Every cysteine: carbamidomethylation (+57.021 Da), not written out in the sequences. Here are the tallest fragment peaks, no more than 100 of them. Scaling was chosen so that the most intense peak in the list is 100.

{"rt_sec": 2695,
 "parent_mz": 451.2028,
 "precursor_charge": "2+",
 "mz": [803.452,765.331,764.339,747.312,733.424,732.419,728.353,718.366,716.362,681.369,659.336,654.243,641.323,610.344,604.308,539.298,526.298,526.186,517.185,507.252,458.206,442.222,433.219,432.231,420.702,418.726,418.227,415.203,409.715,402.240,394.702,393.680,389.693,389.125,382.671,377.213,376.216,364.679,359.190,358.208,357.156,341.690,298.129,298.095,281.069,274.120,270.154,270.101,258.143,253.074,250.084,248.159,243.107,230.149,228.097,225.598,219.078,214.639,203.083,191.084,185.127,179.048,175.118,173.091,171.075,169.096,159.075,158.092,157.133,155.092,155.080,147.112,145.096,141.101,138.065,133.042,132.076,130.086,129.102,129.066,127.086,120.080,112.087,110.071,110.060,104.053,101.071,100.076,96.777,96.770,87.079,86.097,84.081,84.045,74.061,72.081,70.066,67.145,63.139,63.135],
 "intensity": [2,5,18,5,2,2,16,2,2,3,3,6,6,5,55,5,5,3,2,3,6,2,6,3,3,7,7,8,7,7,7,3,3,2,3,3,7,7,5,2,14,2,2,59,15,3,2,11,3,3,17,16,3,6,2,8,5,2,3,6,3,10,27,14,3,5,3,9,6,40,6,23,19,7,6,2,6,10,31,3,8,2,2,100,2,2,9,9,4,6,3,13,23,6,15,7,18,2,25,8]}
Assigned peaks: P immonium 70.066, T immonium 74.061, Q-NH3 immonium 84.045, K-NH3 immonium 84.081, Q immonium 101.071, M immonium 104.053, H immonium 110.071, y(1)-H2O 129.102, y(1)-NH3 130.086, C(cam) immonium 133.042, y(1) 147.112, y(2)-H2O 230.149, y(2) 248.159, a(2) 270.101, b(2) 298.095, PMQ internal 357.156, y(3)-H2O 358.208, y(3)-NH3 359.190, y(3) 376.216, y(6)(2+) 382.671, CPM internal 389.125, PMQT internal 458.206, y(4) 507.252, CPMQ internal 517.185, b(4) 526.186, y(5) 604.308, b(5) 654.243, y(6)-NH3 747.312, y(6) 764.339
Possible identities:
* HCPMQTK, 99%
Modified residues: only the fixed ones
Mass error: -3.9 ppm
Neutral mass: 900.391 Da
Order not shown by the fragments: none

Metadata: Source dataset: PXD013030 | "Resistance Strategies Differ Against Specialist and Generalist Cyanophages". The sample: organism: Synechococcus; treatment: cyanophage infection. Proteolysis: trypsin. Measured on Q Exactive (HCD).